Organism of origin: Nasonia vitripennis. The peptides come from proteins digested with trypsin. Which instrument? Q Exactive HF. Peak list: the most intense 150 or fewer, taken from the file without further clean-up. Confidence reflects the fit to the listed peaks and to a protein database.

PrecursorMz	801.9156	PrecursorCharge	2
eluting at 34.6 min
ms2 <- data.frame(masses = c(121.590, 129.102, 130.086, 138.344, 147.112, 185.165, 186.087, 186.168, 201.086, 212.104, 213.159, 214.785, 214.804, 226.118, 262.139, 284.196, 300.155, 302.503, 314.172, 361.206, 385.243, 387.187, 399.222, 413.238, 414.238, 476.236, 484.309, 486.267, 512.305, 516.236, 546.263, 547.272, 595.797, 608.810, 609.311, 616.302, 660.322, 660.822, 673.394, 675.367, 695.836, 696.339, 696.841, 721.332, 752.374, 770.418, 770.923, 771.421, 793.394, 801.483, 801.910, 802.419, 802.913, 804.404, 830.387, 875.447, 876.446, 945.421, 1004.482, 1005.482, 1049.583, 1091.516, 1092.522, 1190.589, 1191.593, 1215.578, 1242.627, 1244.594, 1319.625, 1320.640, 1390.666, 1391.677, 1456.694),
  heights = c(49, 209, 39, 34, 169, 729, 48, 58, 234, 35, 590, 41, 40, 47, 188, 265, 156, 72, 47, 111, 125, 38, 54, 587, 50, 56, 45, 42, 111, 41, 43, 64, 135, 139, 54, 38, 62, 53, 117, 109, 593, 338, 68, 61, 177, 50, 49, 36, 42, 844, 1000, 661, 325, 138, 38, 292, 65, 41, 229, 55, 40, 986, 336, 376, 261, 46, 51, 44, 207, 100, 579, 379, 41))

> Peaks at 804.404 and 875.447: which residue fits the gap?
Observed difference: 71.043. Matching residue: alanine (A). Residue mass: 71.037.

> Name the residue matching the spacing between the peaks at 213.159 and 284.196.
Gap of 71.037 observed, consistent with residue mass 71.037 for alanine (A).

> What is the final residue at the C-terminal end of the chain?
Lysine, symbol K.

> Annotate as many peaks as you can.
y1-H2O = 129.102, y1-NH3 = 130.086, y1 = 147.112, a2 = 185.165, a2 M+1 = 186.168, int AE = 201.086, b2 = 213.159, y2 = 262.139, b3 = 284.196, int AEV = 300.155, int IAE = 314.172, y3 = 361.206, a4 = 385.243, int AEVS = 387.187, b4 = 413.238, b4 M+1 = 414.238, y4 = 476.236, a5 = 484.309, b5 = 512.305, y10++ = 546.263, y5 = 547.272, y11++ = 595.797, y12++ = 660.322, y12++ M+1 = 660.822, y6 = 675.367, y13++ = 695.836, y13++ M+1 = 696.339, y13++ M+2 = 696.841, y14++ = 752.374, p-NH3++ = 793.394, p++ = 801.910, y7 = 804.404, y8 = 875.447, y8 M+1 = 876.446, y9 = 1004.482, y9 M+1 = 1005.482, y10 = 1091.516, y10 M+1 = 1092.522, y11 = 1190.589, y11 M+1 = 1191.593, b12 = 1242.627, y12 = 1319.625, y13 = 1390.666, y13 M+1 = 1391.677, b14 = 1456.694

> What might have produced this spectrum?
VIAEVSEAEKADVDK
Posterior probability: 0.99

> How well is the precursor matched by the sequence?
Calculation gives m/z 801.9147, hence an error of +1.1 ppm.

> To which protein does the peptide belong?
Aldehyde dehydrogenase domain-containing protein (100119724, A0A7M7QAD0), residues 43 to 57.